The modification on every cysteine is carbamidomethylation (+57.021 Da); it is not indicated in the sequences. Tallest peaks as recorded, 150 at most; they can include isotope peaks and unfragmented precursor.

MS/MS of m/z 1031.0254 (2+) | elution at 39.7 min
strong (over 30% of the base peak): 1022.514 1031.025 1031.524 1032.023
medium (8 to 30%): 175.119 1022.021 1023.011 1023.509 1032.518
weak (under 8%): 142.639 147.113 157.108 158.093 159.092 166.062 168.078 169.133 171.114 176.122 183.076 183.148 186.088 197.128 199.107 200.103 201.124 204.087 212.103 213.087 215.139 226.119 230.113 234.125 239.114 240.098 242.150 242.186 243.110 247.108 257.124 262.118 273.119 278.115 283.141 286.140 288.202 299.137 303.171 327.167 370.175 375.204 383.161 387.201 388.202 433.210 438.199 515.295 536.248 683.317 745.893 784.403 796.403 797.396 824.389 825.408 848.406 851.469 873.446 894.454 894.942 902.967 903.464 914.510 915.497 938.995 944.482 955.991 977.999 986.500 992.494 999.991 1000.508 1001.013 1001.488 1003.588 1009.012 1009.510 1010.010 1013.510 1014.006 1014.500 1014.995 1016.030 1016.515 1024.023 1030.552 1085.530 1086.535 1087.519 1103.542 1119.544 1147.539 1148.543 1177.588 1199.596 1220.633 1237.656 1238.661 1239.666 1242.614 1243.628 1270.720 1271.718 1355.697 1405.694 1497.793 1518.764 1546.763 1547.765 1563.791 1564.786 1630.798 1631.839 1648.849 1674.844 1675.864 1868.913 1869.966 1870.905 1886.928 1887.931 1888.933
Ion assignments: no ion series assigned
Putative IDs: no confident match
Observed mass: 2060.036 Da

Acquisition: Sample: Homo sapiens. Sample conditions: material: in vitro kinase reaction (recombinant GST-HIF1a); treatment: kinase: PLK1 T210D (active). The sample was digested using trypsin. Instrument: Q Exactive, HCD.